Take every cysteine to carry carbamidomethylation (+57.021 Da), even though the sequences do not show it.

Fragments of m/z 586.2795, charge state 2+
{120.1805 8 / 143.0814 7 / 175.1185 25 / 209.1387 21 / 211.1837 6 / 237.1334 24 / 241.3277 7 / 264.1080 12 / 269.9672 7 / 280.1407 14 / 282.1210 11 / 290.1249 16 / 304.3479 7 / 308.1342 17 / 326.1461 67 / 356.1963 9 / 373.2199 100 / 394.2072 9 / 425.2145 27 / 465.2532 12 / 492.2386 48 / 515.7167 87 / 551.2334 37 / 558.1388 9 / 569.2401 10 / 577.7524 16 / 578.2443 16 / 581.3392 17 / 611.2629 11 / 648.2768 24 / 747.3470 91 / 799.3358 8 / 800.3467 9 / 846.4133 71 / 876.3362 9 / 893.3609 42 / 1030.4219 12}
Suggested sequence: STHVVCDPTR (very strong)
Molecular formula: C47H78N16O17S; Calculated monoisotopic mass: 1170.5452 Da; Precursor error: -0.6 ppm; Explained intensity: 58%; Backbone bonds with an ion: 6 of 9; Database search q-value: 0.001; Source protein: SsrA-binding protein (smpB, P0A834); Species: Escherichia coli; Order taken from the database: S1-T2, C6-D7, P8-T9
Marked peaks:
{120.1805 8 (unknown) / 143.0814 7 (unknown) / 175.1185 25 (y1) / 209.1387 21 (internal HV-CO) / 211.1837 6 (unknown) / 237.1334 24 (internal HV) / 241.3277 7 (unknown) / 264.1080 12 (unknown) / 269.9672 7 (unknown) / 280.1407 14 (unknown) / 282.1210 11 (unknown) / 290.1249 16 (unknown) / 304.3479 7 (unknown) / 308.1342 17 (b3-H2O) / 326.1461 67 (b3) / 356.1963 9 (y3-NH3) / 373.2199 100 (y3) / 394.2072 9 (unknown) / 425.2145 27 (b4) / 465.2532 12 (unknown) / 492.2386 48 (y8++) / 515.7167 87 (unknown) / 551.2334 37 (unknown) / 558.1388 9 (unknown) / 569.2401 10 (unknown) / 577.7524 16 (unknown) / 578.2443 16 (unknown) / 581.3392 17 (unknown) / 611.2629 11 (unknown) / 648.2768 24 (y5) / 747.3470 91 (y6) / 799.3358 8 (b7) / 800.3467 9 (unknown) / 846.4133 71 (y7) / 876.3362 9 (unknown) / 893.3609 42 (unknown) / 1030.4219 12 (unknown)}

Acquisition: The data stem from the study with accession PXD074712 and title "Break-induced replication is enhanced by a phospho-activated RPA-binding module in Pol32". Organisms in this study: Escherichia coli and Saccharomyces cerevisiae. The study asks whether the Pol32 subunit of DNA polymerase delta contains a phosphorylation-regulated RPA-binding module that promotes break-induced replication. Recombinant Trx-Pol32 RBM fusion protein, expressed in E. coli, was phosphorylated in vitro by different TAP-tagged yeast kinases. Phosphorylation sites were then mapped by mass spectrometry. Recorded for this sample: material: recombinant Trx-Pol32 RBM (aa 248-264) fusion protein expressed in E. coli; treatment: in vitro kinase reaction with TAP-tagged Rim11. Protease for the digest: trypsin. Instrument = Orbitrap Exploris 480; fragmentation = HCD.